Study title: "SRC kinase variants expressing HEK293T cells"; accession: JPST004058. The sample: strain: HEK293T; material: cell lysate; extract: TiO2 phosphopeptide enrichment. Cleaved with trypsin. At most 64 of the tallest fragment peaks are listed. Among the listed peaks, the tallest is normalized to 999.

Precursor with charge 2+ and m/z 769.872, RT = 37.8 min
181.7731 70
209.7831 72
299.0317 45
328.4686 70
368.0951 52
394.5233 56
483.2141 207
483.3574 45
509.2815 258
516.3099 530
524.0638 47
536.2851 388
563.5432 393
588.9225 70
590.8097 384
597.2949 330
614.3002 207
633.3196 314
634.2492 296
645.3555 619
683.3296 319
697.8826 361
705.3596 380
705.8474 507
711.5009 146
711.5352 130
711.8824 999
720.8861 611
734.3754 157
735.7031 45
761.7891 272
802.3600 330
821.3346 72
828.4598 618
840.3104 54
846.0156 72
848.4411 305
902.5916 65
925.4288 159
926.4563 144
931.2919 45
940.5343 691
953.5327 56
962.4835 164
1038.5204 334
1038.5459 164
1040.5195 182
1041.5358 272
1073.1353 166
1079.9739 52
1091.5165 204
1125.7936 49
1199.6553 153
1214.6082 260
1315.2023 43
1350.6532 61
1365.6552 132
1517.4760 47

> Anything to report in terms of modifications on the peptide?
Reportable modification: yes; phosphorylation on S6.

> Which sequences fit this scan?
ELEELS(+79.97)LEAQGIK (99%)

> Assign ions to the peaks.
m/z 483.2141: b4-H2O
m/z 516.3099: y5
m/z 614.3002: b5
m/z 645.3555: y6
m/z 683.3296: b6-H3PO4
m/z 705.3596: y12++
m/z 720.8861: prec-H3PO4++
m/z 925.4288: y8
m/z 940.5343: y9-H3PO4
m/z 1038.5204: y9